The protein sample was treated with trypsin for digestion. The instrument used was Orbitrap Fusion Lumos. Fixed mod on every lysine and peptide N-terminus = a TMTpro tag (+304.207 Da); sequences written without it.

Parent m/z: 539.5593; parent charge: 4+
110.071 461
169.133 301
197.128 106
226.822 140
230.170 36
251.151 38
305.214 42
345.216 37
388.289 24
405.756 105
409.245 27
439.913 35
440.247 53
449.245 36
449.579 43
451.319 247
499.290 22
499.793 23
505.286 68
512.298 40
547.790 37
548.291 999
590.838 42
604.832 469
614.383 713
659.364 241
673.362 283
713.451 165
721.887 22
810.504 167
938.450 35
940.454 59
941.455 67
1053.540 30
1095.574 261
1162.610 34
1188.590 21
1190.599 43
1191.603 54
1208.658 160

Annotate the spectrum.
451.319 y1+; 614.383 y2+; 713.451 y3+; 810.504 y4+; 405.756 y4++; 345.216 b3++; 409.245 b4++; 1095.574 b6+; 548.291 b6++; 1208.658 b7+; 604.832 b7++; 673.362 b8++; 449.245 b8+++; 721.887 b9++; 169.133 internal PV-CO; 197.128 internal PV; 251.151 internal LH; 110.071 Imm-H; 305.214 intact tag; 449.579 b8+++ iso1

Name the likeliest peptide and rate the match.
LRDQYDLHPVYK
P(correct): 0.99

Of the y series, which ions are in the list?
y1, y2, y3 and y4.

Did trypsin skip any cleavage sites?
Yes, 1: after R2.

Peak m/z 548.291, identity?
The peak at m/z 548.291 comes from b6++, that is, the first 6 residues (LRDQYD), charge 2+.

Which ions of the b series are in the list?
b3, b4, b6, b7, b8 and b9.